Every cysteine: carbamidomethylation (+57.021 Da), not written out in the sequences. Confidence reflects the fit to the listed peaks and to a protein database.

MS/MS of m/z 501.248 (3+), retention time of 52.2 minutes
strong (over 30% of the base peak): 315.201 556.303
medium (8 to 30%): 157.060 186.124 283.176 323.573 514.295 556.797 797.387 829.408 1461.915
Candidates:
1. SSDTPGKWEAQPAK (90%)
PTMs: none; Cleavages seen: 4 of 13; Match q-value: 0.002; Residues whose order the peaks leave open: S1-T4, P5-K7, W8-E9, A10-Q11, P12-K14
Identified fragments: y3 (315.201) | y5 (514.295) | y7 (829.408) | y10 2+ (556.303) | b2-H2O (157.060) | internal GK (186.124) | internal PGK (283.176)

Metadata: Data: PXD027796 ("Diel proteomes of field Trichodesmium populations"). Conditions of this sample: organism: Trichodesmium; material: colonies of mixed morphology; setting: open ocean surface, subtropical Atlantic; extract: SDS protein extract, tryptic digest. Digestion enzyme: trypsin. The instrument was Q Exactive HF.